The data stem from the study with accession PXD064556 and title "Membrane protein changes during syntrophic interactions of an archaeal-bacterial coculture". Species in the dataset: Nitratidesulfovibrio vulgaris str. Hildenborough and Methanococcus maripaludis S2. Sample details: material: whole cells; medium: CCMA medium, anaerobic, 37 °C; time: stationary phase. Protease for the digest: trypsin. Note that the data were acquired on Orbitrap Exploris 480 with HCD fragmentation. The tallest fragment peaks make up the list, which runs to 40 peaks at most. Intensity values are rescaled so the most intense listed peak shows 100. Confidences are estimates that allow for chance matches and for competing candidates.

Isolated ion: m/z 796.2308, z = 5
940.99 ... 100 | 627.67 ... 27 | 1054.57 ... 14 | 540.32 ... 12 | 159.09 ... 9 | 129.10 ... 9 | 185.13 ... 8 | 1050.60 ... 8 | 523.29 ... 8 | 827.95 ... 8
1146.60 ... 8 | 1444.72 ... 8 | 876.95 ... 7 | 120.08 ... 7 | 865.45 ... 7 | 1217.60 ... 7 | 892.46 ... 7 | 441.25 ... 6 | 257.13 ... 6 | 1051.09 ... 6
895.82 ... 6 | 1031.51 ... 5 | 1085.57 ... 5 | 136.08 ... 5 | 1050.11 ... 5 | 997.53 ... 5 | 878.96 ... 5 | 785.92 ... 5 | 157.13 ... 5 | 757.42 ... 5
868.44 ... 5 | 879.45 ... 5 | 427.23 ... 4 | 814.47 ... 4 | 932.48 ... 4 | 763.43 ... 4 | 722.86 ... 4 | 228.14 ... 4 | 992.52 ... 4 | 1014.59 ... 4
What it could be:
* LAANAVPLVEKYGDEWINIPEEELAARIDEIPRDK (90%)
PTMs: none; Chemical formula: C178H282N46O57; Monoisotopic mass: 3976.0582 Da; Explained intensity: 73%; Bonds covered: 12 of 34; Protein: Pyridine nucleotide-disulfide oxidoreductase (DVU_3212, Q726E1); Location: 491-525; Species: Nitratidesulfovibrio vulgaris
Fragment matches: [(129.10, "y1-18"), (136.08, "Imm-Y"), (157.13, "a2"), (159.09, "Imm-W"), (185.13, "b2"), (228.14, "internal IN"), (257.13, "internal AAN"), (441.25, "b5"), (523.29, "b6-17"), (540.32, "b6"), (627.67, "y16(3+)"), (757.42, "y6"), (763.43, "y13(2+)"), (785.92, "b15(2+)"), (827.95, "y14(2+)"), (878.96, "b16(2+)"), (892.46, "y15(2+)"), (932.48, "y16-17(2+)"), (940.99, "y16(2+)"), (992.52, "b18(2+)"), (997.53, "y17(2+)"), (1054.57, "y18(2+)"), (1146.60, "y29(3+)")]